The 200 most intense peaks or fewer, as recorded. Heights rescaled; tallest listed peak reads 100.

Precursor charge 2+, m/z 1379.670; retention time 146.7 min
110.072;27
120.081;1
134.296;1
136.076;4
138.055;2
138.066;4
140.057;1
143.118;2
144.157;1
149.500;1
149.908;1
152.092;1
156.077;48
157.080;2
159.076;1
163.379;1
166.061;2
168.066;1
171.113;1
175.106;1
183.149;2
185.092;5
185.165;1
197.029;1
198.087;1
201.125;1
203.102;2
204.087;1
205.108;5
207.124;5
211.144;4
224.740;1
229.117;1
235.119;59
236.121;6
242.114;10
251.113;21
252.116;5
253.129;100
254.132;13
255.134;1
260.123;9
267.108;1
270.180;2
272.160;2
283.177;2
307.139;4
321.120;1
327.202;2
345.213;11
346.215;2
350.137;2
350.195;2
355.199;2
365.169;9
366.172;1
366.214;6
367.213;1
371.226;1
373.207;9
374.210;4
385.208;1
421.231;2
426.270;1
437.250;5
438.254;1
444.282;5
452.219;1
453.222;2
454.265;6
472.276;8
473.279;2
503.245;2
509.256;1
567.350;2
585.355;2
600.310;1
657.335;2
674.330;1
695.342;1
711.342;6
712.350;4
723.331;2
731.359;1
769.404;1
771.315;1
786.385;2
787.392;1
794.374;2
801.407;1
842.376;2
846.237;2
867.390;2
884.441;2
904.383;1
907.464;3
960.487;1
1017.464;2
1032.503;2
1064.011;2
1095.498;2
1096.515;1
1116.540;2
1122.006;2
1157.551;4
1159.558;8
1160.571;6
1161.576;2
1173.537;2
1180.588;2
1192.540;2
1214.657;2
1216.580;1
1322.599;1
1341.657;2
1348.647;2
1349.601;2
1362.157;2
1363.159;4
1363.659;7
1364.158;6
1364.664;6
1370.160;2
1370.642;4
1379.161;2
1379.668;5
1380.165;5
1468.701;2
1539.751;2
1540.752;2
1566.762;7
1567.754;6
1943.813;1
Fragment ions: 110.072 -> imm H, 136.076 -> imm Y, 138.066 -> y1-H2O, 143.118 -> int. GI-CO, 156.077 -> y1, 157.080 -> y1 iso1, 159.076 -> int. TG, 171.113 -> int. GI, 175.106 -> a2, 183.149 -> int. PI-CO, 185.092 -> b2-H2O, 201.125 -> int. VT, 203.102 -> b2, 211.144 -> int. PI, 235.119 -> y2-H2O, 236.121 -> y2-H2O iso1, 242.114 -> b3-H2O, 253.129 -> y2, 254.132 -> y2 iso1, 255.134 -> y2 iso2, 260.123 -> b3, 270.180 -> int. GIV, 272.160 -> int. TGI, 345.213 -> a4, 346.215 -> a4 iso1, 350.137 -> int. YEG, 355.199 -> b4-H2O, 366.214 -> y3, 367.213 -> y3 iso1, 371.226 -> int. TGIV, 373.207 -> b4, 374.210 -> b4 iso1, 437.250 -> y4, 438.254 -> y4 iso1, 444.282 -> a5, 454.265 -> b5-H2O, 472.276 -> b5, 473.279 -> b5 iso1, 600.310 -> y5, 657.335 -> y6, 723.331 -> int. PIYEGY, 786.385 -> y7, 787.392 -> y7 iso1, 960.487 -> y18-H2O²⁺, 1379.668 -> p²⁺, 1380.165 -> p²⁺ iso1
Assignment: TTGIVM(+15.99)DSGDGVTHIVPIYEGYALPH (probable)
Modifications: oxidation on M6
Formula: C123H188N30O40S
Calculated monoisotopic mass: 2757.3320 Da
Explained intensity: 63%
From protein: Beta-actin-like protein 2 (ACTBL2, Q562R1)
Organism: Homo sapiens
Stretches of unproven order: M6-Y19

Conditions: The sample was prepared from Homo sapiens. FFPE tissue protein extraction, FASP digestion, Super-SILAC heavy standard spike-in, SAX fractionation into 6 fractions, LC-MS/MS on a Q Exactive. Sample details: material: prostate tissue, FFPE radical prostatectomy; method: Super-SILAC spike-in standard, Q Exactive; extract: whole cell protein extract, FASP digest, SAX fractionation. Fragmentation used: HCD.